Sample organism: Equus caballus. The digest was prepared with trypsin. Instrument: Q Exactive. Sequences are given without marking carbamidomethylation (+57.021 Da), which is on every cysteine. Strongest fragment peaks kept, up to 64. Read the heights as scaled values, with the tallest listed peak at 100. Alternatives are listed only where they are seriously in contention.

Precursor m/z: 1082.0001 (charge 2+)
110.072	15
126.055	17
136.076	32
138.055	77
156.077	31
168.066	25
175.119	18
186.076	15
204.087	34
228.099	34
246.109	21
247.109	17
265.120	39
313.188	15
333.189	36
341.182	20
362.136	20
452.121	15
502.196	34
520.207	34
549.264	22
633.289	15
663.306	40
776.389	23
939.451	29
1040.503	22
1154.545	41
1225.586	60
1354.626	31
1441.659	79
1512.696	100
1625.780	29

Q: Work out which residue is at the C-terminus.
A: R, that is, arginine.

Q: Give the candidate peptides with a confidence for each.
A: EYSGTIASEANTYLNSEGTR - 99%

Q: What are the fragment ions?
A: 175.119 y1; 333.189 y3; 549.264 y5; 663.306 y6; 776.389 y7; 939.451 y8; 1040.503 y9; 1154.545 y10; 1225.586 y11; 1354.626 y12; 1441.659 y13; 1512.696 y14; 1625.780 y15; 362.136 b3-H2O; 520.207 b5-H2O; 633.289 b6-H2O; 265.120 a2; 228.099 int. SGT-H2O; 246.109 int. SGT; 136.076 imm Y